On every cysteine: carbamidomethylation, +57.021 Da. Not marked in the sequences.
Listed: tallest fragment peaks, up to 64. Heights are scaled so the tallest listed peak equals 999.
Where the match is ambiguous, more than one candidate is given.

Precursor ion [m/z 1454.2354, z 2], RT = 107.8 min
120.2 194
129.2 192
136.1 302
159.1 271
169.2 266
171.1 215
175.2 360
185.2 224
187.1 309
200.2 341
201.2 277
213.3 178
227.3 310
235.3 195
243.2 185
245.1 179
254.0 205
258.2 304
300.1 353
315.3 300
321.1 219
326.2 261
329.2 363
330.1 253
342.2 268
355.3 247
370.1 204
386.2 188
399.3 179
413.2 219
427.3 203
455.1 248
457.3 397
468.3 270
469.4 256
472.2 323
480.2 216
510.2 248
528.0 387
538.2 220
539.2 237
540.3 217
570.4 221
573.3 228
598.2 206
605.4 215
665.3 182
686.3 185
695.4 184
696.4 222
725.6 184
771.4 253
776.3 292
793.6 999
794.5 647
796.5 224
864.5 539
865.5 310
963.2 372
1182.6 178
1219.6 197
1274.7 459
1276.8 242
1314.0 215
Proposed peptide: DAAQAAWGSVLEGFETPTLVAPPAQAGPR
Assignment confidence: 0.90
Modified residues: none
Monoisotopic mass: 2906.4563 Da
Precursor error: -0.0 ppm
Intensity explained: 44%
Cleavages seen: 12 of 28
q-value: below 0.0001
Neutral mass: 2906.456 Da
Order not fixed by the main ion series: D1-A2, A6-G8, S9-T16, P17-L19, P23-A26, G27-P28
Ion assignments:
* 793.6 = y8
* 794.5 = y8 isotope
* 864.5 = y9
* 1274.7 = y13
* 457.3 = b5
* 528.0 = b6 or y5
* 963.2 = y10
* 329.2 = y3
* 175.2 = y1
* 865.5 = y9 isotope
* 187.1 = b2
* 258.2 = b3
* 776.3 = y8-NH3
* 169.2 = b2-H2O
* 771.4 = b8
* 510.2 = b6-H2O or y5-H2O
* 696.4 = y7
* 254.0 = y2-H2O
* 120.2 = imm. F
* 386.2 = b4
* 686.3 = a7
* 1182.6 = b12-NH3

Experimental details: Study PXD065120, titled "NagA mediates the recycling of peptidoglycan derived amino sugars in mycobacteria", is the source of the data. The biological source of the sample is Mycolicibacterium smegmatis. Experimental condition: material: whole cells; medium: Middlebrook 7H9; time: mid-exponential phase (OD600 0.8); genotype: wild type. The digest was prepared with trypsin. Run on Orbitrap Fusion. MS2 resolution: low (0.5 m/z tolerance).